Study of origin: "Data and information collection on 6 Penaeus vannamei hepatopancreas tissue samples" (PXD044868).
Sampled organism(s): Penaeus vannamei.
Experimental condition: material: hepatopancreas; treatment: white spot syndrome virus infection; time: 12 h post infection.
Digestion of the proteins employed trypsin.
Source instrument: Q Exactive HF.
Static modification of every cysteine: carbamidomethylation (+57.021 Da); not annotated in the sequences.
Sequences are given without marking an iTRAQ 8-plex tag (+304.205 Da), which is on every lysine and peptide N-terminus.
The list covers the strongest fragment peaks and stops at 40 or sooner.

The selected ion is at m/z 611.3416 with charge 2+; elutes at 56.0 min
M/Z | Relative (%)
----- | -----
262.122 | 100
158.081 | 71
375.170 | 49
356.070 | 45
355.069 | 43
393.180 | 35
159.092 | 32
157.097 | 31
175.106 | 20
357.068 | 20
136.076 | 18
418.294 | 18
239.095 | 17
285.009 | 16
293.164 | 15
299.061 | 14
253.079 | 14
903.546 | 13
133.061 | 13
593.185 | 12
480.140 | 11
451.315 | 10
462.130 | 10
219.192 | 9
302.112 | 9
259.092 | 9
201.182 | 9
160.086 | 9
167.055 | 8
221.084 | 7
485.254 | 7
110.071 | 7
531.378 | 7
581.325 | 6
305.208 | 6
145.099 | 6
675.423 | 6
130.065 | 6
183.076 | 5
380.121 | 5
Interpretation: LLSGLDWN
How sure: 70%
Next best: none of these, 30%
Neutral mass: 1220.669 Da
Peak identities: y1 (133.06); Imm-W (159.09); y2-NH3 (302.11); whole tag (305.21); b1 (418.29); b2 (531.38); b4 (675.42); b6 (903.55)